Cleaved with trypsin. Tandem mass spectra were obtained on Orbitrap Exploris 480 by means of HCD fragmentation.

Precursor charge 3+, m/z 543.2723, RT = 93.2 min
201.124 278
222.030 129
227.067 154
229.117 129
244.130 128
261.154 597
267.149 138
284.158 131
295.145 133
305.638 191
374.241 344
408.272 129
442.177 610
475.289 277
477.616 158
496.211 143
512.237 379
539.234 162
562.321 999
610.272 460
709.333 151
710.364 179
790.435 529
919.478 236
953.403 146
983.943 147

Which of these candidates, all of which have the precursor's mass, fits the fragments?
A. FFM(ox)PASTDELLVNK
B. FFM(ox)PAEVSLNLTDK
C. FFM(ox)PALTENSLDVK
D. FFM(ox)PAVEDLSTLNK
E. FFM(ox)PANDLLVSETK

Chosen: D (FFM(ox)PAVEDLSTLNK).

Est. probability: 99%
Labelled peaks:
- internal LS, 201.124
- internal VE, 229.117
- y2-NH3+, 244.130
- y2+, 261.154
- a2+, 267.149
- b2+, 295.145
- y3+, 374.241
- b3+, 442.177
- y4+, 475.289
- internal PAVED, 512.237
- b4+, 539.234
- y5+, 562.321
- b5+, 610.272
- b6+, 709.333
- y7+, 790.435
- y8+, 919.478
- b8+, 953.403